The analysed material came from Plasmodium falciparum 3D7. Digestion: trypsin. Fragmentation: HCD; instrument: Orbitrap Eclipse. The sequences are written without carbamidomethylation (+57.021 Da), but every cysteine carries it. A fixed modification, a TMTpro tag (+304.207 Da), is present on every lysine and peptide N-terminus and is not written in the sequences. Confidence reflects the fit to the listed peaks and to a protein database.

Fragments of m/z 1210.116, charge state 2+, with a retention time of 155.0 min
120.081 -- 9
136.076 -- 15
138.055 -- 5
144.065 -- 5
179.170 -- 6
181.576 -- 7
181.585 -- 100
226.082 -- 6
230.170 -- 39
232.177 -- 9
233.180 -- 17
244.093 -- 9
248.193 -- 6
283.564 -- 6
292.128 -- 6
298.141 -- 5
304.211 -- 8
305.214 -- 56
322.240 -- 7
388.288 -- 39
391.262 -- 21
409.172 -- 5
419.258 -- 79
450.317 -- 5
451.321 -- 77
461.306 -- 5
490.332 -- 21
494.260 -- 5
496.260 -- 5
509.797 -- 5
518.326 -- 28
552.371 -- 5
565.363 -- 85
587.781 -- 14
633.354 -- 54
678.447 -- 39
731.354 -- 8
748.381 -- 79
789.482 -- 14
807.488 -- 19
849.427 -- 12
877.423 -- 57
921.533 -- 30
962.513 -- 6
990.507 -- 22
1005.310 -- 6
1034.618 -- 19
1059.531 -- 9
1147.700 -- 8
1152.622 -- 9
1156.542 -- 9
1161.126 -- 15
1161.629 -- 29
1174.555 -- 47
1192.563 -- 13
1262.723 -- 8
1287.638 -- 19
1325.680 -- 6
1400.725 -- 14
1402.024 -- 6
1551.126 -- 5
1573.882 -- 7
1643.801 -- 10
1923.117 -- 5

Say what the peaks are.
y1 +K at 451.321, y2 +N at 565.363, y3 +I at 678.447, y4 +E at 807.488, y5 +N at 921.533, y6 +L at 1034.618, y7 +I at 1147.700, y8 +D at 1262.723, b1 +N at 419.258, b2 +V at 518.326, b3 +D at 633.354, b4 +D at 748.381, b5 +E at 877.423, b6 +I at 990.507, y4-H2O at 789.482, y11-H3PO4 at 1573.882, b4-NH3 at 731.354, b7-H3PO4 at 1059.531, b8-H3PO4 at 1174.555, b9-H3PO4 at 1287.638, b10-H3PO4 at 1400.725, b12-H3PO4 at 1643.801, a1 at 391.262, a2 at 490.332, a5 at 849.427, a6 at 962.513, precursor-H3PO4(2+) at 1161.126, internal-NE-H2O at 226.082, internal-NE at 244.093, cleaved tag at 305.214, precursor-H3PO4(2+) M+1 at 1161.629

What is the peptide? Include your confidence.
1. NVDDEIS[+79.9663]DILNEINK (99%)

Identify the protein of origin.
Transcription factor 25, putative (PF3D7_0506800, Q8I434), residues 127 to 141.

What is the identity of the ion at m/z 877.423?
Assignment for m/z 877.423: b5, i.e. the first 5 residues (NVDDE), charge 1+.